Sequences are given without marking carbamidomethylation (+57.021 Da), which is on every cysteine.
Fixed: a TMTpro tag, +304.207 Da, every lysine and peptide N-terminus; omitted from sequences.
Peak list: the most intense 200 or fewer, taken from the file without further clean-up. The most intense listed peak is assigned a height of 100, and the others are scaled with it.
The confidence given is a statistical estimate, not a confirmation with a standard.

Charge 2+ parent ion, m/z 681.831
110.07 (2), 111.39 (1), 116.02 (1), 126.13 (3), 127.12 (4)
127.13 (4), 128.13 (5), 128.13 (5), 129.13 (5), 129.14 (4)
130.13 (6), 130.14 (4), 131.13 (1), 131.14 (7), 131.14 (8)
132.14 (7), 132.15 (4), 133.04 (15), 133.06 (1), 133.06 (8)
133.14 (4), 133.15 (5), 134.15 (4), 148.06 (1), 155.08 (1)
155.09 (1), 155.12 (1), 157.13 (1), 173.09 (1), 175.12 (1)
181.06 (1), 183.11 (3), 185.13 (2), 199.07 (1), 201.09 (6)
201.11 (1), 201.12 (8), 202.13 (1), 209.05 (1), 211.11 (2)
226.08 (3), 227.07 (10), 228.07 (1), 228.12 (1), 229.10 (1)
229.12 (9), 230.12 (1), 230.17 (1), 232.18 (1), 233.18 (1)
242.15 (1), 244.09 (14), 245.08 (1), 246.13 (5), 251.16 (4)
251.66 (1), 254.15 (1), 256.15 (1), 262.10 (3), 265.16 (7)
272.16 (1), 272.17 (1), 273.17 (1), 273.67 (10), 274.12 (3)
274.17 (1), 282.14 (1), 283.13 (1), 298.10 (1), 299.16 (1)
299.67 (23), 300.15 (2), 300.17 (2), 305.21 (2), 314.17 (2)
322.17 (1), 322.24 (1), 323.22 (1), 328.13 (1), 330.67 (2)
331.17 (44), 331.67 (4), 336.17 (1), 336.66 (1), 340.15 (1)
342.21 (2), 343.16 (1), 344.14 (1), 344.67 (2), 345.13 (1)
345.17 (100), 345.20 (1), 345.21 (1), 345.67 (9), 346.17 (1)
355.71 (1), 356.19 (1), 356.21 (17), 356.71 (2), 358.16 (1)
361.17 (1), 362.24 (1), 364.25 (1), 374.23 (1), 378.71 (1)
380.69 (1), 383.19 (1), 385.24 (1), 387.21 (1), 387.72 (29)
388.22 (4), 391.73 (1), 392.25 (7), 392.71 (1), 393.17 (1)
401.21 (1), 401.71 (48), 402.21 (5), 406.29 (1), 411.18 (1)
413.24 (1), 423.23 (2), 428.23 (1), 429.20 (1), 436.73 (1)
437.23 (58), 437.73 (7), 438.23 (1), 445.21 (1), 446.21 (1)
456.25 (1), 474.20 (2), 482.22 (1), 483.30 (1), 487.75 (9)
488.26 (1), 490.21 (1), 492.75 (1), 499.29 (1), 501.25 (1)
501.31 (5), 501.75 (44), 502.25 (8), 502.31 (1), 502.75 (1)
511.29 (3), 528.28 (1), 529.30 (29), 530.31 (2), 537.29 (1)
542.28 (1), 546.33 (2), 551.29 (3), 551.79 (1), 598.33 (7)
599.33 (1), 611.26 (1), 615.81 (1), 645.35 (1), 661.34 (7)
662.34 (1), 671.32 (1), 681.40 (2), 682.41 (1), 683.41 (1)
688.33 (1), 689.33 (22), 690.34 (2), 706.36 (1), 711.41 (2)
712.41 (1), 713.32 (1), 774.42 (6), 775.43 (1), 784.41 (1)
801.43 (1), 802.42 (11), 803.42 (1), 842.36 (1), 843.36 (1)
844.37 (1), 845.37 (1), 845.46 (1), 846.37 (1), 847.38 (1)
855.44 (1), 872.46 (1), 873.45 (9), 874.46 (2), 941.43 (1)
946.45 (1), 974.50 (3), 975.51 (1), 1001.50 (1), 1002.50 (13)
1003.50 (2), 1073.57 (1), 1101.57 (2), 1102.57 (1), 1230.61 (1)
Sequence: SHCIAEVEN
Estimated probability: 0.99
Calculated mass: 1361.6570 Da
Explained intensity: 58%
Cleavages seen: 8 of 8
Protein: Albumin (ALB, P02768)
Location: 311-319
Protein's organism: Homo sapiens
Measured neutral mass: 1361.647 Da
Peptide ends: one end was not made by the enzyme
Residues the ladder does not order: none
Ion assignments: {"110.07": "H immonium", "126.13": "tag reporter", "127.12": "tag reporter", "127.13": "tag reporter", "128.13": "tag reporter", "128.13": "tag reporter", "129.13": "tag reporter", "129.14": "tag reporter", "130.13": "tag reporter", "130.14": "tag reporter", "131.13": "tag reporter", "131.14": "tag reporter", "131.14": "tag reporter", "132.14": "tag reporter", "132.15": "tag reporter", "133.04": "C(cam) immonium", "133.14": "tag reporter", "133.15": "tag reporter", "134.15": "tag reporter", "157.13": "internal IA-CO", "173.09": "internal AE-CO", "185.13": "internal IA", "201.09": "internal AE", "201.12": "internal EV-CO", "202.13": "internal EV-CO isotope", "211.11": "internal EV-H2O", "229.12": "internal EV", "230.12": "internal EV isotope", "244.09": "y_2-H2O", "245.08": "y_2-NH3", "246.13": "internal CI-CO", "262.10": "y_2", "274.12": "internal CI", "282.14": "internal AEV-H2O", "298.10": "internal HC", "300.15": "internal AEV", "305.21": "intact tag", "314.17": "internal IAE", "340.15": "internal EVE-H2O", "343.16": "y_3-H2O", "344.14": "y_3-NH3", "358.16": "internal EVE", "361.17": "y_3", "364.25": "a_1", "392.25": "b_1", "392.71": "b_4-H2O++", "401.71": "b_4++", "402.21": "b_4++ isotope", "411.18": "internal HCI", "413.24": "internal IAEV", "428.23": "b_5-H2O++", "429.20": "internal AEVE", "437.23": "b_5++", "437.73": "b_5++ isotope", "438.23": "b_5++ 2nd isotope", "474.20": "internal CIAE", "482.22": "internal HCIA", "490.21": "y_4", "492.75": "b_6-H2O++", "501.31": "a_2", "501.75": "b_6++", "502.25": "b_6++ isotope", "502.31": "a_2 isotope", "502.75": "b_6++ 2nd isotope", "511.29": "b_2-H2O", "529.30": "b_2", "530.31": "b_2 isotope", "542.28": "b_7-H2O++", "551.29": "b_7++", "551.79": "b_7++ isotope", "615.81": "b_8++", "661.34": "a_3", "662.34": "a_3 isotope", "671.32": "b_3-H2O", "689.33": "b_3", "690.34": "b_3 isotope", "774.42": "a_4", "775.43": "a_4 isotope", "784.41": "b_4-H2O", "802.42": "b_4", "803.42": "b_4 isotope", "845.46": "a_5", "855.44": "b_5-H2O", "873.45": "b_5", "874.46": "b_5 isotope", "974.50": "a_6", "975.51": "a_6 isotope", "1002.50": "b_6", "1003.50": "b_6 isotope", "1073.57": "a_7", "1101.57": "b_7", "1102.57": "b_7 isotope", "1230.61": "b_8"}

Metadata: Sample source (organism): Homo sapiens. The protease here was trypsin. How were the spectra acquired? On Orbitrap Exploris 480, using HCD.